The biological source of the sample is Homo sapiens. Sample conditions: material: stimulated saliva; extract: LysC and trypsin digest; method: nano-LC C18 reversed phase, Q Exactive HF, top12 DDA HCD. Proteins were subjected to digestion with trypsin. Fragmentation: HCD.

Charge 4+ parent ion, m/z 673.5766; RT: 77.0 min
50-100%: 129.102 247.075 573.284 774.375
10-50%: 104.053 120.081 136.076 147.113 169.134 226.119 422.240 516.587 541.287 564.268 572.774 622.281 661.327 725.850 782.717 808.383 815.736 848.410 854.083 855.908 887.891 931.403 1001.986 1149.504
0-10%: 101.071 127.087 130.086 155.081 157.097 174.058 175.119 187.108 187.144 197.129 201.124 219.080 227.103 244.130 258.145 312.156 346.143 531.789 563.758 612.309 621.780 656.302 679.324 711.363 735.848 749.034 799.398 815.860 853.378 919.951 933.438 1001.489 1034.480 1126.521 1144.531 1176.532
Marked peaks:
147.113,y1
422.240,y3
531.789,y8^2+
661.327,y11^2+
725.850,y12^2+
774.375,y13^2+
516.587,y13^3+
855.908,y14^2+
919.951,y15^2+
1001.489,y16^2+
749.034,y18^3+
782.717,y19^3+
815.736,y20^3+
854.083,y21^3+
247.075,b2
346.143,b3
853.378,b7
1144.531,b9
572.774,b9^2+
129.102,y1-H2O
130.086,y1-NH3
258.145,y2-NH3
1126.521,b9-H2O
219.080,a2
201.124,VT internal
227.103,PE internal
244.130,DK internal
101.071,immonium Q
104.053,immonium M
120.081,immonium F
136.076,immonium Y
1001.986,y16^2+ iso1
Match: MDVTDKYKYPEGSDQERQVFQK 99%
Calculated monoisotopic mass: 2690.2646 Da | Precursor mass error: +4.7 ppm | Bonds covered: 13 of 21 | Order taken from the database: D5-K6, G12-D14, Q15-V19, F20-Q21